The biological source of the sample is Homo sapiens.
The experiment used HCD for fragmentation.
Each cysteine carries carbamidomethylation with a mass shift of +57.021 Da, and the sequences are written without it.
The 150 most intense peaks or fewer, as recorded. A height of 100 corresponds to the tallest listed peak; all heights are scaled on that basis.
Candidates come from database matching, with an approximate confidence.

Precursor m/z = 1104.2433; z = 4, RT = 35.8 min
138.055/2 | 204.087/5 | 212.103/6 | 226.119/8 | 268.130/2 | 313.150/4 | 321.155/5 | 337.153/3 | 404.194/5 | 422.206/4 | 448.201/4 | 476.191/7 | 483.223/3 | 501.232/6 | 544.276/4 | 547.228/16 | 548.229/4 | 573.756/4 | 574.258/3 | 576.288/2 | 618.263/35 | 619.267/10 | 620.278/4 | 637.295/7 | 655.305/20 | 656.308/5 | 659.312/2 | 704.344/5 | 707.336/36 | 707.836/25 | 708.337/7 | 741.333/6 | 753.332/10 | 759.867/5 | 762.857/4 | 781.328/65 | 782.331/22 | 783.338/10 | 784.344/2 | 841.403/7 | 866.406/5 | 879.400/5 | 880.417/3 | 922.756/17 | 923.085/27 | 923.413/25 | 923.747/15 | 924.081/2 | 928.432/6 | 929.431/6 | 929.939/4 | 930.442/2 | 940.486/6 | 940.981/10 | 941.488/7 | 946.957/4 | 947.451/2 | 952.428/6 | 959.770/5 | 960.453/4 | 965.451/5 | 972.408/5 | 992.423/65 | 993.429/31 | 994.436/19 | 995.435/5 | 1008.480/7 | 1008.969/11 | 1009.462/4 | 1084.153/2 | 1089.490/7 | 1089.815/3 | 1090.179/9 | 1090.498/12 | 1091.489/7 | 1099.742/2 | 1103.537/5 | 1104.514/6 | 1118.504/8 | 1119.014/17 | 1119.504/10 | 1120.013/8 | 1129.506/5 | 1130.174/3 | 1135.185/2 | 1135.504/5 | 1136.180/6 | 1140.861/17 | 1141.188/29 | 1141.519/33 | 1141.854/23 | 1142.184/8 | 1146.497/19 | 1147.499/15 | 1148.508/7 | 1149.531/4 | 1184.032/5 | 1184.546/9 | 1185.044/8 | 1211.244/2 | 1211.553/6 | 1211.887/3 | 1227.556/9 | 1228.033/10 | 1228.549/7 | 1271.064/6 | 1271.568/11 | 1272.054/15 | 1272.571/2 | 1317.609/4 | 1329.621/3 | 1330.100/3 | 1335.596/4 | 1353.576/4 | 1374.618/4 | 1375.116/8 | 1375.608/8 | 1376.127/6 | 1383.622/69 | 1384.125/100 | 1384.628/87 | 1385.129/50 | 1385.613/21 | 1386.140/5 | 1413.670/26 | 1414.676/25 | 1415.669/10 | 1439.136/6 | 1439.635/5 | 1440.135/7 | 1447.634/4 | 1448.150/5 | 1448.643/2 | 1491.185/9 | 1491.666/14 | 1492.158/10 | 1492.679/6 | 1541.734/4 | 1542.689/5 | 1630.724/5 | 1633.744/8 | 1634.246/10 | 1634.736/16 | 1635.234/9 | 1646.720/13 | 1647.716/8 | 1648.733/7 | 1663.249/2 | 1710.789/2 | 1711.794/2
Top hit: (+42.01)-SNPHAAYPNPGPSTSQPQSSMGYSATSQQPPQYSHQTHRY 99%
Mods: acetylation on the N-terminus
Error: -2.0 ppm
Intensity explained: 53%
Protein's organism: Homo sapiens
Neutral mass: 4412.944 Da
Annotated peaks: 576.288 is y4; 704.344 is y5; 841.403 is y6; 928.432 is y7; 1413.670 is y11; 707.336 is y11^2; 1541.734 is y12; 929.431 is y15^2; 1008.480 is y17^2; 1184.032 is y20^2; 1227.556 is y21^2; 1271.064 is y22^2; 1383.622 is y24^2; 922.756 is y24^3; 1447.634 is y25^2; 965.451 is y25^3; 1491.185 is y26^2; 1633.744 is y29^2; 1089.490 is y29^3; 1710.789 is y31^2; 1140.861 is y31^3; 620.278 is b6; 1091.489 is b10; 1118.504 is b22^2; 321.155 is y2-NH3; 762.857 is y12-NH3^2; 1374.618 is y24-H2O^2; 1375.116 is y24-NH3^2; 1439.136 is y25-NH3^2; 1630.724 is b16-H2O; 313.150 is a3; 1099.742 is parent-H2O^4; 501.232 is internal PSTSQ; 741.333 is internal PQYSHQ; 707.836 is y11^2 isotope; 708.337 is y11^2 2nd isotope; 923.085 is y24^3 isotope; 923.413 is y24^3 2nd isotope; 923.747 is y24^3 3rd isotope; 929.939 is y15^2 isotope; 930.442 is y15^2 2nd isotope; 1089.815 is y29^3 isotope; 1119.014 is b22^2 isotope; 1141.188 is y31^3 isotope; 1141.519 is y31^3 2nd isotope; 1141.854 is y31^3 3rd isotope; 1271.568 is y22^2 isotope; 1375.608 is y24-NH3^2 isotope; 1384.125 is y24^2 isotope; 1384.628 is y24^2 2nd isotope; 1385.129 is y24^2 3rd isotope; 1414.676 is y11 isotope; 1415.669 is y11 2nd isotope; 1439.635 is y25-NH3^2 isotope; 1440.135 is y25-NH3^2 2nd isotope; 1634.246 is y29^2 isotope; 1634.736 is y29^2 2nd isotope; 1635.234 is y29^2 3rd isotope